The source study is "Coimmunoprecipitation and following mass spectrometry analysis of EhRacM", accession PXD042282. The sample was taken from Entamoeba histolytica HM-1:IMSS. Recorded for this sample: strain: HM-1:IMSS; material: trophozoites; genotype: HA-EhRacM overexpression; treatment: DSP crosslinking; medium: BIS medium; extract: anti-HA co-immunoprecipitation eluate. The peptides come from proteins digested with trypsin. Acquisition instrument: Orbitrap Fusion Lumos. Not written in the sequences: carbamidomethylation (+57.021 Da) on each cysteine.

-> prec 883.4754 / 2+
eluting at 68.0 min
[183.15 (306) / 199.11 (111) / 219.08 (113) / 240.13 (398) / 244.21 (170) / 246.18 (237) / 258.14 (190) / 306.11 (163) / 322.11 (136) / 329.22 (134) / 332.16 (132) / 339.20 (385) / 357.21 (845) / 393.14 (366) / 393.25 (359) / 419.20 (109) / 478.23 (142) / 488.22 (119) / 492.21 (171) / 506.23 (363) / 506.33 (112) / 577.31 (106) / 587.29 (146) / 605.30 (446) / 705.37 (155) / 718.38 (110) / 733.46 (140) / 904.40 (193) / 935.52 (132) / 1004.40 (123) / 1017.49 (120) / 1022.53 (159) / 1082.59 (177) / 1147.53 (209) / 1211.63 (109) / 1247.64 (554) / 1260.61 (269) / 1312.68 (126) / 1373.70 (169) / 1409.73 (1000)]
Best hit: KEVPTEFSDNLIFVK (99%)
Calculated monoisotopic mass: 1764.9298 Da
Share of listed intensity explained: 55%
Backbone bonds with an ion: 11 of 14
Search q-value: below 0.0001
From protein: Enhancer binding protein-2, putative (EHI_182670, C4LV48)
Position in protein: 128-142
Neutral mass: 1764.936 Da
Peak labels:
internal PT 199.11
b2-H2O 240.13
y2 246.18
b2 258.14
a3 329.22
b3-H2O 339.20
b3 357.21
y3 393.25
y4 506.33
y12++ 705.37
y6 733.46
y8 935.52
y9 1082.59
b10 1147.53
y10 1211.63
b11 1260.61
y11 1312.68
b12 1373.70
y12 1409.73